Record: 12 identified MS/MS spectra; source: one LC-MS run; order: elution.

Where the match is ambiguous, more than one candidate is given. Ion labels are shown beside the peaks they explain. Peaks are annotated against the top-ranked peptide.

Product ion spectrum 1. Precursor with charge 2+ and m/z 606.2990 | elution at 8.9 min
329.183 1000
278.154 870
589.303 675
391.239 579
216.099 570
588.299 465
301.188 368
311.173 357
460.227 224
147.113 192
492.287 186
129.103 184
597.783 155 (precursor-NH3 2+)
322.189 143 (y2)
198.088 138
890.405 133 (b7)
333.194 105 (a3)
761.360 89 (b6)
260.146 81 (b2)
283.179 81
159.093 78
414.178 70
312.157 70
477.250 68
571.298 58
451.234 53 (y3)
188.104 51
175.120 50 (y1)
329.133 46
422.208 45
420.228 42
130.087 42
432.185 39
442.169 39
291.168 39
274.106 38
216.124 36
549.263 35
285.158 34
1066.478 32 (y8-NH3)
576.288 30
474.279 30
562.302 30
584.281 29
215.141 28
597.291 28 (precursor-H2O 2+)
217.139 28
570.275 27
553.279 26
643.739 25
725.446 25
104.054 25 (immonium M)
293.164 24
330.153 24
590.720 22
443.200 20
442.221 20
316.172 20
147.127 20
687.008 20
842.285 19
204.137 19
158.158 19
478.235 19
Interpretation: KMTREDEFR
Assignment confidence: 0.90

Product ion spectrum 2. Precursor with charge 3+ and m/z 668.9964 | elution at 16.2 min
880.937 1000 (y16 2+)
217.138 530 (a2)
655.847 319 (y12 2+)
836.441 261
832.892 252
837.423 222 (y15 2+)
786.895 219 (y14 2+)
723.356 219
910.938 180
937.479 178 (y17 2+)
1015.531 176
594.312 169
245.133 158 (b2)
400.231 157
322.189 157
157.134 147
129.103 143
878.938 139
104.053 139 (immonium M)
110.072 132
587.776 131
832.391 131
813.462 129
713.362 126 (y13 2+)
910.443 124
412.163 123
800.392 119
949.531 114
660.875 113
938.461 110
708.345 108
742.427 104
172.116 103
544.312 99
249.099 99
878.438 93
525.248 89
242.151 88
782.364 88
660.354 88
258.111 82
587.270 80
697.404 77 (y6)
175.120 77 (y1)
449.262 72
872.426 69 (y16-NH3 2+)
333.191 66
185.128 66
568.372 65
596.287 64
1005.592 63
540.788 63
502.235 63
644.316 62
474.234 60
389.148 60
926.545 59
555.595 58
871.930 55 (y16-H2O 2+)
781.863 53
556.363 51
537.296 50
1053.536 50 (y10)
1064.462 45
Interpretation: MLSTFDTRPGSDEPAKPR
Assignment confidence: 0.90

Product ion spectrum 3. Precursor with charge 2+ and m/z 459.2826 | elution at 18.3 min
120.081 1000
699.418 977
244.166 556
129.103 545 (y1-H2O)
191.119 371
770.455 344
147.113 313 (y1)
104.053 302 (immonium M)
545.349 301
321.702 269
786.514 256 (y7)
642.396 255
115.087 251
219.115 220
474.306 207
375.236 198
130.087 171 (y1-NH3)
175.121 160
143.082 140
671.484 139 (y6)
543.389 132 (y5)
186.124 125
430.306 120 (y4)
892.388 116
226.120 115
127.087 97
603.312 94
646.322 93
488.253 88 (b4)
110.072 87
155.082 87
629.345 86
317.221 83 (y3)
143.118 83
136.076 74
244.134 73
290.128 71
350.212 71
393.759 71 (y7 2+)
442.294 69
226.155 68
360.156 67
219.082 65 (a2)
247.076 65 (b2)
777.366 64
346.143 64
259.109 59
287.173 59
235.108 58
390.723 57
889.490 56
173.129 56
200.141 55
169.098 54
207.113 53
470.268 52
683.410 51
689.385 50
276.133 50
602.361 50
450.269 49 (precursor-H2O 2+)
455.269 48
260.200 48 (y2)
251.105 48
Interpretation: MDKILGIK
Assignment confidence: 0.99

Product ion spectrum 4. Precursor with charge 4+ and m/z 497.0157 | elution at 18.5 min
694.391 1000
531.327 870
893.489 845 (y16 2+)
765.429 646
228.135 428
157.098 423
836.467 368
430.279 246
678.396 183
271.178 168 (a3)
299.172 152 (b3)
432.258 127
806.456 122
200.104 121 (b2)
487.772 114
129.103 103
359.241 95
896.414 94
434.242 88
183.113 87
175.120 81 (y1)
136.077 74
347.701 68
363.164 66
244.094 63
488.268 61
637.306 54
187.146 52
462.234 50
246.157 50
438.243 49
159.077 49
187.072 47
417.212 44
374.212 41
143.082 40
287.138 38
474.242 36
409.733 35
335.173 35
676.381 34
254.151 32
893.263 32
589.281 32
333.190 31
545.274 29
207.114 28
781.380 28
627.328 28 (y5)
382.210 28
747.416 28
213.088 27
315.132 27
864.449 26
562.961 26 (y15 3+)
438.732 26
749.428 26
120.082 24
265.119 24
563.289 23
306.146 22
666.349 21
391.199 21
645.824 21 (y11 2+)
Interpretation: AQVPADLRDHAAIIDSHR
Assignment confidence: 0.90
Likely co-fragmented peptide: VGAAYTALAR, 2+, precursor 496.78. Ions: b2 157.10, b3 228.14, y2 246.16, y3 359.24, y4 430.28, b5 462.23, y5 531.33, b6 563.29, y6 694.39, y7 765.43, y8 836.47

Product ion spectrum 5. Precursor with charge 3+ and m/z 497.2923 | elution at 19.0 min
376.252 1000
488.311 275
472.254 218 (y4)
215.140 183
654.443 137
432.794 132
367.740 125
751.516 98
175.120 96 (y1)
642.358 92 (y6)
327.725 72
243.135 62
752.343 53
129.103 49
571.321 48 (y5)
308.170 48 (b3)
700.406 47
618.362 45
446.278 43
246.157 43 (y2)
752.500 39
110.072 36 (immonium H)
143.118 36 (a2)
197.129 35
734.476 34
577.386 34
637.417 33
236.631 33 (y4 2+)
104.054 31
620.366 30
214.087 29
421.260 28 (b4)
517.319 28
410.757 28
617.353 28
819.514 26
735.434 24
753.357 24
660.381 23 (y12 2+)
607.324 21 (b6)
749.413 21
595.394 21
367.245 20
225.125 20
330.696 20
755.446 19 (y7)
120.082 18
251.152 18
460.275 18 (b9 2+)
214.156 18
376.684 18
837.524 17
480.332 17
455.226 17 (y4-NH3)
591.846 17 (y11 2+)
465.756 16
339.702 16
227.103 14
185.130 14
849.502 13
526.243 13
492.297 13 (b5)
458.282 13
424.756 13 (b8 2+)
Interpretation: AVHLADKLAVPEAR
Assignment confidence: 0.99

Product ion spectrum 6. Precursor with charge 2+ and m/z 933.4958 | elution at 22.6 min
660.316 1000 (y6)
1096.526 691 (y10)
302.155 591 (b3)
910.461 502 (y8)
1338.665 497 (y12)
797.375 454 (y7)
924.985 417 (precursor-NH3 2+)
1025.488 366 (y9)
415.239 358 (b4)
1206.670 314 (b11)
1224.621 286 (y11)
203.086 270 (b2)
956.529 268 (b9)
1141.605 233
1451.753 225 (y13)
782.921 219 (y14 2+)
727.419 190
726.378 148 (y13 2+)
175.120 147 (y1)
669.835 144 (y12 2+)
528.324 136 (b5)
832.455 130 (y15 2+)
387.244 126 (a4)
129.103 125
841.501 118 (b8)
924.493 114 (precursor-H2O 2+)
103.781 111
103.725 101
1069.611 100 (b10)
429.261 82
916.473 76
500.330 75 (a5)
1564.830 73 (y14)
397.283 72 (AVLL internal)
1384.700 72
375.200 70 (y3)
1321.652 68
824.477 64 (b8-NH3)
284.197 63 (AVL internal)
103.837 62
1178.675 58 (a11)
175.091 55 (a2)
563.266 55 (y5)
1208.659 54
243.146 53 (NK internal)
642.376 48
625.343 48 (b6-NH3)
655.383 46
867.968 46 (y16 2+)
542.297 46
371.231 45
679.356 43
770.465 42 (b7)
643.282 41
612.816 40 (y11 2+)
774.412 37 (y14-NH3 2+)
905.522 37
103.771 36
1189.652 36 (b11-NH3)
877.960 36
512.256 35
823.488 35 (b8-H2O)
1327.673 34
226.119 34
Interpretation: MAVLLNKADIHPGMAER
Assignment confidence: 0.99

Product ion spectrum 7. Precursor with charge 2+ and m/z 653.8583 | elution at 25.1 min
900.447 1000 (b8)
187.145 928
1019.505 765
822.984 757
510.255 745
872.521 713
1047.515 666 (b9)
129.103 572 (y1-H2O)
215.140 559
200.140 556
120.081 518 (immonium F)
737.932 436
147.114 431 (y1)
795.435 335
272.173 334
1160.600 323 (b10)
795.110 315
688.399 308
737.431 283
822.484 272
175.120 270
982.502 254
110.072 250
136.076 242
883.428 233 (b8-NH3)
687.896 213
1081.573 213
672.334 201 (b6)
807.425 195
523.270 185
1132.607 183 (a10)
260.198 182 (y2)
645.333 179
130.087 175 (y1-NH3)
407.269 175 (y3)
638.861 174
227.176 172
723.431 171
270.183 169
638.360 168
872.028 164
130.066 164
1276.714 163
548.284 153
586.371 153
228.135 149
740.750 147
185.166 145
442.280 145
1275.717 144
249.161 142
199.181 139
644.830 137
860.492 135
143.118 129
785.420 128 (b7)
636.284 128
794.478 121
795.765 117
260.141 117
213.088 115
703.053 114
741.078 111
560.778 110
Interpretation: RVSEEAIDFIK
Assignment confidence: 0.99

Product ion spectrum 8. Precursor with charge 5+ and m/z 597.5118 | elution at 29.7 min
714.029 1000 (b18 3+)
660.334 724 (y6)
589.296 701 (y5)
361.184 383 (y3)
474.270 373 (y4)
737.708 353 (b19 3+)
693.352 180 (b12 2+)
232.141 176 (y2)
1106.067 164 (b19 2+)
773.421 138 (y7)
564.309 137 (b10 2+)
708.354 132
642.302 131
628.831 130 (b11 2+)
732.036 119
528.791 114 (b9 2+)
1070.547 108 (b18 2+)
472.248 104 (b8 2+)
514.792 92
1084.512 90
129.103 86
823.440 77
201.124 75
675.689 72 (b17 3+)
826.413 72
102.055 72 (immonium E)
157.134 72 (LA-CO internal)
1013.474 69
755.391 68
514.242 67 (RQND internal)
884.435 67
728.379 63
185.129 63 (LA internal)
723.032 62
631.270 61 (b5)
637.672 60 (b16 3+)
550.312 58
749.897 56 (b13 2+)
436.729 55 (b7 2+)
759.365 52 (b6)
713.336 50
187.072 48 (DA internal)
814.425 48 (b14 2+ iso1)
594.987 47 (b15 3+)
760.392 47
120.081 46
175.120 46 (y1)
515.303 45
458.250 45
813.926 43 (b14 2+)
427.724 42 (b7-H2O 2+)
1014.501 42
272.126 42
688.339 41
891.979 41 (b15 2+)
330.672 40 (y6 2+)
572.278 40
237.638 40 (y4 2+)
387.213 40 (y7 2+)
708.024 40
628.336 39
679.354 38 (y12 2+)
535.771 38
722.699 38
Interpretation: SREEEKLALAEELQRQNDALADIEGR
Assignment confidence: 0.99

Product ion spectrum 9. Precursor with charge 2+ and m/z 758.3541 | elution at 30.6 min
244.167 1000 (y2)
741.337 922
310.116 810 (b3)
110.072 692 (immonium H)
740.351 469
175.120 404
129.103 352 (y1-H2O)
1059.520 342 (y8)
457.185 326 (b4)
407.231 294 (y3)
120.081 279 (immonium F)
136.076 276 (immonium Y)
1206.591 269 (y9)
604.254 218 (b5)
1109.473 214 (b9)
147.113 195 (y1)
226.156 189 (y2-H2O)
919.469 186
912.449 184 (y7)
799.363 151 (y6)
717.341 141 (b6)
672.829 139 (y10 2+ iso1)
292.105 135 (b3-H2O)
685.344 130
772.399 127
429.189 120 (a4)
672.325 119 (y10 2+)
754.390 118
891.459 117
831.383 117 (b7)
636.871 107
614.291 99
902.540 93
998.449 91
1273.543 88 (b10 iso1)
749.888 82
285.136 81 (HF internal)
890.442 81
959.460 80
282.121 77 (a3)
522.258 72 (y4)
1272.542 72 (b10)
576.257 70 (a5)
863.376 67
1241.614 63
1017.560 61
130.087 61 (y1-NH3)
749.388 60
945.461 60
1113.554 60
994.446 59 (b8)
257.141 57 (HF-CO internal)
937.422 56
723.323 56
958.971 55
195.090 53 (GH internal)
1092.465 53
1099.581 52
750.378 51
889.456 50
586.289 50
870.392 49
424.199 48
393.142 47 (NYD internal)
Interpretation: DGHFFLNYDYPK
Assignment confidence: 0.99
Likely co-fragmented peptide: NRTDVVSFLGAGFYDHHIPK, 3+, precursor 758.39. Ions: b7 772.40, b8 919.47, y9 1113.55, y11 1241.61

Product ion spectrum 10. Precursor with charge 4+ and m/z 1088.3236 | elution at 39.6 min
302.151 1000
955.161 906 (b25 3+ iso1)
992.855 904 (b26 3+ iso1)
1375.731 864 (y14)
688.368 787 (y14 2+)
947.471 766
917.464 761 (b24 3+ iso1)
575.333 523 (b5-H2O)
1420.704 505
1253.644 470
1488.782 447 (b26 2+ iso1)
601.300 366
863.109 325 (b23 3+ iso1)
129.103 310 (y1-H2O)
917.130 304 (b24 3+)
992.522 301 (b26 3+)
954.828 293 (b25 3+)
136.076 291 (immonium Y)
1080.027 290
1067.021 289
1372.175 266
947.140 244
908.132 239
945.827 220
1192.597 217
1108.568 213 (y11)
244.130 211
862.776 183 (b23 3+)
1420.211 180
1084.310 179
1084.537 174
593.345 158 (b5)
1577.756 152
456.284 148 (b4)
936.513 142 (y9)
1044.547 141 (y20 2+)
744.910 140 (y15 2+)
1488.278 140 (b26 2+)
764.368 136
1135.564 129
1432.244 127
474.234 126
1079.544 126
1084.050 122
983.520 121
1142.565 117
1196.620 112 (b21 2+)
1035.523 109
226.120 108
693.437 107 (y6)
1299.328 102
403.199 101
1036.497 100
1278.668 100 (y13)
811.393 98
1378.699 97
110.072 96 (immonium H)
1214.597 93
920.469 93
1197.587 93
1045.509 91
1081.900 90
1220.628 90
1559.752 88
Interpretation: IVDKHPDVDIYVAAVDERLNEHGYILPGLGDAGDKIFGTK
Assignment confidence: 0.90

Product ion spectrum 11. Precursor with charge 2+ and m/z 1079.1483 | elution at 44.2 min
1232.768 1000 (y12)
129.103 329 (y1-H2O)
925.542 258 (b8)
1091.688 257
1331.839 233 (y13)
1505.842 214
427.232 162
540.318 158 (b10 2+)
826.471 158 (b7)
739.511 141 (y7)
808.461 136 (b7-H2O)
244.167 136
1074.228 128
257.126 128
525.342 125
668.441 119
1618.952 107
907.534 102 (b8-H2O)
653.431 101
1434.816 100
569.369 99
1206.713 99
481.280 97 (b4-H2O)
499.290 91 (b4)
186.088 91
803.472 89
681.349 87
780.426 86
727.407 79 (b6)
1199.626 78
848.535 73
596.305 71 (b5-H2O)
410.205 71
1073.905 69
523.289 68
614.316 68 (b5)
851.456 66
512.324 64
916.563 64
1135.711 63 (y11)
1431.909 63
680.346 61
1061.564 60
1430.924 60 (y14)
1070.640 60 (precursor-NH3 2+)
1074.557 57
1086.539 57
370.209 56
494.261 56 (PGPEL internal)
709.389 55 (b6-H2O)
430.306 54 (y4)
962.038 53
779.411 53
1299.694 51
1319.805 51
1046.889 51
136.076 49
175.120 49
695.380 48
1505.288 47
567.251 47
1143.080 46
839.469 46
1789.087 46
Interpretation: EQKIDLVVPGPELPLVLGLK
Assignment confidence: 0.90

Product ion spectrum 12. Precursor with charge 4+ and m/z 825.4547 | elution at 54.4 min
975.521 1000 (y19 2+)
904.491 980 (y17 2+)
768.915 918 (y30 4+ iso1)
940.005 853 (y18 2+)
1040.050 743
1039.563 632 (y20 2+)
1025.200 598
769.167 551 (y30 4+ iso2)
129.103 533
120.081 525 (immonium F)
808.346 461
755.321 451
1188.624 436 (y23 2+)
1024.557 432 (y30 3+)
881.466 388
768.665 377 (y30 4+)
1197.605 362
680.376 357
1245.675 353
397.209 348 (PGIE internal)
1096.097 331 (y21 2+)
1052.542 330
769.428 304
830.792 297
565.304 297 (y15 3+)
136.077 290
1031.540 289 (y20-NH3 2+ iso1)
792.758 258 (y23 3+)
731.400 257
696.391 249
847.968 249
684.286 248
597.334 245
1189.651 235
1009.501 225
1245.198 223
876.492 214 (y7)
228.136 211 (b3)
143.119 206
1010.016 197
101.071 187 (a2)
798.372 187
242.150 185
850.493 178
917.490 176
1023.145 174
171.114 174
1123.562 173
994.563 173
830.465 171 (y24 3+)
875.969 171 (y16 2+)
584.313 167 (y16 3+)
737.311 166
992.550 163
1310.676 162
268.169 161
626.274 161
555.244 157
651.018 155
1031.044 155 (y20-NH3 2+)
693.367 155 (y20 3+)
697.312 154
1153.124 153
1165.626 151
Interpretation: AGVPGIESVLGQLQAAGGPGLREGAHELAQLFR
Assignment confidence: 0.90

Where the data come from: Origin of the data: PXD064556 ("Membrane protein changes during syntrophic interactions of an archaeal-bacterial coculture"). The study's record names Nitratidesulfovibrio vulgaris str. Hildenborough and Methanococcus maripaludis S2. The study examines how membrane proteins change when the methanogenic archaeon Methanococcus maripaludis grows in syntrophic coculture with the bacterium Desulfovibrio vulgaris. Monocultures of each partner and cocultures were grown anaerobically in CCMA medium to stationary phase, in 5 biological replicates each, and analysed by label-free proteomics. The digesting enzyme was trypsin. Run on Orbitrap Exploris 480, fragmented with HCD.